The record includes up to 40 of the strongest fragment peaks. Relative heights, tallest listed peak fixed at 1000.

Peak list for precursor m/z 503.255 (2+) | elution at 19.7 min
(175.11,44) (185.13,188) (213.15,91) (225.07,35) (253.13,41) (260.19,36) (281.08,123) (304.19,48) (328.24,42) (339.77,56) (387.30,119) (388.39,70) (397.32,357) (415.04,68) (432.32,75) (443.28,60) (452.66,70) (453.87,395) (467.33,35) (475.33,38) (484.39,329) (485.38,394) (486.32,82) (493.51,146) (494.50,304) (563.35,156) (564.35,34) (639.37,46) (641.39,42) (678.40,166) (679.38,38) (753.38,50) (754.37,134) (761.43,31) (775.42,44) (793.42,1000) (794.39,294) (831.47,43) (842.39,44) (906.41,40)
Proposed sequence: VIDDMKER - confident
Modifications: none
Calculated monoisotopic mass: 1004.4961 Da
Intensity explained: 64%
Bond coverage: 7 of 7
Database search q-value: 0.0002
Protein: 2-hydroxyacyl-CoA dehydratase (CD630_17490, Q186V7)
Taxon: Clostridioides difficile
Observed mass: 1004.495 Da
Order taken from the database: none
Peaks accounted for: y6 at 793.42, y7²⁺ at 453.87, y6²⁺ at 397.32, precursor-H2O²⁺ at 494.50, y6+i at 794.39, a2 at 185.13, y5 at 678.40, y4 at 563.35, b2 at 213.15, y3 at 432.32, b4 at 443.28, y5²⁺ at 339.77, y2 at 304.19, y6-H2O at 775.42, y1 at 175.11, b7 at 831.47, b3 at 328.24, y7 at 906.41, y5+i at 679.38, y4+i at 564.35

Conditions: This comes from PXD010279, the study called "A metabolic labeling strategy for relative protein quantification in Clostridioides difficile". The origin of the sample is Clostridioides difficile 630. Sample details: strain: 630Δerm; material: cells; extract: cytosolic protein fraction; medium: brain heart infusion (BHI) complex medium; time: late exponential phase; internal standard: 15N-labelled cells grown on 15N-CDCM. Peptides were generated by digestion with trypsin. Which instrument and fragmentation? LTQ Orbitrap Velos and CID. Low-resolution MS/MS; allow 0.5 m/z on fragment masses.